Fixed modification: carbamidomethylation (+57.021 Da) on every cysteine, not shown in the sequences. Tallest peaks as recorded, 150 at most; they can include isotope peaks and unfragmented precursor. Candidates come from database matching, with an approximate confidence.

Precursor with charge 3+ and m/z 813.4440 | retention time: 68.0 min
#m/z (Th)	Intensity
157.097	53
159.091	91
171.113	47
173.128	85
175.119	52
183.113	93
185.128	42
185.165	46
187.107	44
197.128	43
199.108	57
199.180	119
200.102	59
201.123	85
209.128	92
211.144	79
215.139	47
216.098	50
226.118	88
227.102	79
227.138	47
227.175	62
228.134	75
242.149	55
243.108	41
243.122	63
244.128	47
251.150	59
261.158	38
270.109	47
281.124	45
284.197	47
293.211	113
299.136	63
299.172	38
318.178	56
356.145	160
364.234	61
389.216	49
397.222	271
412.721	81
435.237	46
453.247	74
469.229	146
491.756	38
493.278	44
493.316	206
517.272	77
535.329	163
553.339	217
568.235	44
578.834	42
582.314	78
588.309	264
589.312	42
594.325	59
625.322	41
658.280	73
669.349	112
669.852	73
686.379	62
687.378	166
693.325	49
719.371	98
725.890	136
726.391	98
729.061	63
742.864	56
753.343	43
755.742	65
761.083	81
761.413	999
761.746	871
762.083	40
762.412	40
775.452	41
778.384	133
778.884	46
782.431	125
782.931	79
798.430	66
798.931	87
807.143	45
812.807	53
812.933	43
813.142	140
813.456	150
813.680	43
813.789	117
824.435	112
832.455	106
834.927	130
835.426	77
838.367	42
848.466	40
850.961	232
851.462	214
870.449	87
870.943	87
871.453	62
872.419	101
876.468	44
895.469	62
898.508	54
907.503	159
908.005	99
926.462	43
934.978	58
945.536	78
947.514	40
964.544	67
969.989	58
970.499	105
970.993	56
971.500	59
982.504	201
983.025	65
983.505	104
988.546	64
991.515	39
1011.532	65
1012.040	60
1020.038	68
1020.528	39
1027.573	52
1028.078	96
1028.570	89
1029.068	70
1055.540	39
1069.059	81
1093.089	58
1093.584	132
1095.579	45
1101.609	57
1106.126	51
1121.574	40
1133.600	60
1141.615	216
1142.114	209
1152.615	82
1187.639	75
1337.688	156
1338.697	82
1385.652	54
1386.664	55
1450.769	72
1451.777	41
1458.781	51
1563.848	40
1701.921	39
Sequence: GVPQEIIHLIGQGISAHVAGAAGNK picked at isotope +1 (confidence 0.90)
Calculated mass: 2436.3237 Da
Intensity explained: 41%
Cleavages seen: 17 of 24
Measured neutral mass: 2437.310 Da (M+1 peak)
Order not fixed by the main ion series: G1-V2, P3-I6, G11-Q12, G20-A21, N24-K25
Fragment assignments: 157.097 (b2+), 200.102 (int(AGA)), 228.134 (int(VAG)), 243.108 (int(GQG)), 244.128 (y2-NH3+), 261.158 (y2+), 284.197 (int(LIG)), 299.172 (int(IGQ)), 318.178 (y3+), 364.234 (int(IIH)), 389.216 (y4+), 412.721 (y9++), 491.756 (y11++), 493.278 (int(EIIH)), 517.272 (y6+), 588.309 (y7+), 589.312 (y7+ iso1), 669.349 (y15++), 669.852 (y15++ iso1), 687.378 (y8+), 725.890 (y16++), 726.391 (y16++ iso1), 761.083 (y23+++), 761.413 (y23+++ iso1), 761.746 (y23+++ iso2), 762.083 (y23+++ iso3), 782.431 (y17++), 782.931 (y17++ iso1), 798.931 (b16-NH3++), 824.435 (y9+), 850.961 (y18++), 851.462 (y18++ iso1), 895.469 (y10+), 907.503 (y19++), 908.005 (y19++ iso1), 982.504 (y11+), 983.505 (y11+ iso1), 1095.579 (y12+), 1152.615 (y13+), 1337.688 (y15+), 1338.697 (y15+ iso1), 1450.769 (y16+), 1451.777 (y16+ iso1), 1563.848 (y17+)

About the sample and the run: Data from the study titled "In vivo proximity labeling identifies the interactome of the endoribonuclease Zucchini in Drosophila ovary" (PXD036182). Sample source (organism): Drosophila melanogaster. TurboID proximity labeling in Drosophila ovaries was used to map the proximal proteome of the piRNA biogenesis endoribonuclease Zucchini (Zuc). Biotinylated peptides from ovaries expressing Zuc-TurboID were compared with a control TurboID construct, here a nuclear export signal (NES) TurboID. Sample conditions: material: ovary; genotype: transgenic Zucchini-TurboID; treatment: bait: Zucchini-TurboID; extract: streptavidin-enriched biotinylated peptides. Proteins were subjected to digestion with trypsin. Instrument: Orbitrap Eclipse, HCD.